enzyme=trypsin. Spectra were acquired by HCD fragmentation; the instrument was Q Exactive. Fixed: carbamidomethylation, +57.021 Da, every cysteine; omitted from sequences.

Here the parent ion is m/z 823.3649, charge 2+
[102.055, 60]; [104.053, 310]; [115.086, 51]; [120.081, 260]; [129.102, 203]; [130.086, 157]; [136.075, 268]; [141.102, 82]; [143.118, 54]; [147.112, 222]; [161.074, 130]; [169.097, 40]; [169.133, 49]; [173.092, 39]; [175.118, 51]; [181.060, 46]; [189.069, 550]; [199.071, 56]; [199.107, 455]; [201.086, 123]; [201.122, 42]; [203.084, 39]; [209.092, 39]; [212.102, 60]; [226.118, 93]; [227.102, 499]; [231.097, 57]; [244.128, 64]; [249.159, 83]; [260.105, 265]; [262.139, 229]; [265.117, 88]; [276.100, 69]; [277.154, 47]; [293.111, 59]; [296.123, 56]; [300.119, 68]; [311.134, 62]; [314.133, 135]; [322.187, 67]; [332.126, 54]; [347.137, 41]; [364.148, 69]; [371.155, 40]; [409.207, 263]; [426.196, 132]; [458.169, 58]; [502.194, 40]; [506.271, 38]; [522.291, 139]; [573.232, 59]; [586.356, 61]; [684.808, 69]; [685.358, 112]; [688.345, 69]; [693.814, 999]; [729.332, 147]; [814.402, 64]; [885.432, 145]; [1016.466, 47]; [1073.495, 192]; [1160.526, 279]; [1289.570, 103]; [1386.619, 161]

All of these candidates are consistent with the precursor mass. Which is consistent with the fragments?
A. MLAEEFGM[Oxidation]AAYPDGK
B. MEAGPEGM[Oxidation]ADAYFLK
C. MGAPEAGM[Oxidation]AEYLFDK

Answer: C, MGAPEAGM[Oxidation]AEYLFDK. The number of matched b and y ions is 1 for A, 3 for B and 14 for C.

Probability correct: 0.95
Annotated peaks: 147.11 y1; 262.14 y2; 409.21 y3; 522.29 y4; 685.36 y5; 814.40 y6; 885.43 y7; 1160.53 y10; 1289.57 y11; 1386.62 y12; 693.81 y12 2+; 729.33 y13 2+; 189.07 b2; 260.11 b3; 129.10 y1-H2O; 130.09 y1-NH3; 244.13 y2-H2O; 684.81 y12-H2O 2+; 161.07 a2; 141.10 internal AP-CO; 169.10 internal AP; 173.09 internal EA-CO; 199.11 internal PE-CO; 201.09 internal EA; 209.09 internal PE-H2O; 226.12 internal GAP; 227.10 internal PE; 249.16 internal YL-CO; 265.12 internal EY-CO; 276.10 internal AGM[Oxidation]; 277.15 internal YL; 293.11 internal EY; 347.14 internal AGM[Oxidation]A; 364.15 internal AEY; 502.19 internal PEAGM[Oxidation]; 573.23 internal PEAGM[Oxidation]A; 102.06 imm. E; 104.05 imm. M; 120.08 imm. F; 136.08 imm. Y